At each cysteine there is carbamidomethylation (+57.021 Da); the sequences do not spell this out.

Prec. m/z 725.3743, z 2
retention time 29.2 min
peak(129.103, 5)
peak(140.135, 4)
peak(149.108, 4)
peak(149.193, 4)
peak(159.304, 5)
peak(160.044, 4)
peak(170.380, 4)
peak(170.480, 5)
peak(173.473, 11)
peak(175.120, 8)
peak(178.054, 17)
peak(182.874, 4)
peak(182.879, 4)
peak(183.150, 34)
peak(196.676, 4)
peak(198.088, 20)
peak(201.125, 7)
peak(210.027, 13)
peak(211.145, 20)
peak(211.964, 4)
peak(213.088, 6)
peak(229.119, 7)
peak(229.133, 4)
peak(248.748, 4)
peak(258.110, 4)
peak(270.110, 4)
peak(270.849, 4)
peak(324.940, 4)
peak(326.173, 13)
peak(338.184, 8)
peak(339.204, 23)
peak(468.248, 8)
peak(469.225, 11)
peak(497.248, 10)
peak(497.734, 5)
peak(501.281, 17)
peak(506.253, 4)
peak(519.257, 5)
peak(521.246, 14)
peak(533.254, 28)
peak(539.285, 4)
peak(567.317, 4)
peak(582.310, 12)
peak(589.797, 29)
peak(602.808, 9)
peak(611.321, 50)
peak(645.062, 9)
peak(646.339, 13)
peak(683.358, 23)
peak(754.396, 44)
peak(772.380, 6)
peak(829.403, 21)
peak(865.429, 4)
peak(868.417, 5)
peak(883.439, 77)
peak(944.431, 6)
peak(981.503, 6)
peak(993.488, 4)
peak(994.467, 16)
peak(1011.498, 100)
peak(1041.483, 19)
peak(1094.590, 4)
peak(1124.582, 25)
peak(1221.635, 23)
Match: LDPLQEATLMYR - very high, 99%
Modifications: none
Molecular formula: C64H104N16O20S
Theoretical neutral mass: 1448.7334 Da
Error: +0.5 ppm
Matched intensity: 65%
Bond coverage: 10 of 11
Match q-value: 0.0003
Organism: Kuenenia stuttgartiensis
Observed mass: 1448.734 Da
Cleavage: one end was not made by the enzyme
Order not fixed by the main ion series: L1-D2
Annotation: 175.120 y1 | 338.184 y2 | 469.225 y3 | 582.310 y4 | 683.358 y5 | 754.396 y6 | 883.439 y7 | 1011.498 y8 | 506.253 y8^2 | 1124.582 y9 | 1221.635 y10 | 611.321 y10^2 | 229.119 b2 | 326.173 b3 | 567.317 b5 | 865.429 y7-H2O | 993.488 y8-H2O | 994.467 y8-NH3 | 497.248 y8-H2O^2 | 497.734 y8-NH3^2 | 602.808 y10-NH3^2 | 201.125 a2 | 183.150 internal PL-CO | 211.145 internal PL | 213.088 internal DP | 258.110 internal QE | 339.204 internal PLQ | 468.248 internal PLQE | 539.285 internal PLQEA

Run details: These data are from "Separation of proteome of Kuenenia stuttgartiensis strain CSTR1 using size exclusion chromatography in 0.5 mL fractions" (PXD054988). Sample from Candidatus Kuenenia stuttgartensis. Conditions of this sample: run type: fraction series; strain: CSTR1; material: cell extract; extract: size exclusion fraction F18 (0.5 mL); fraction: F18. Enzyme: trypsin. These are HCD spectra acquired on Orbitrap Fusion.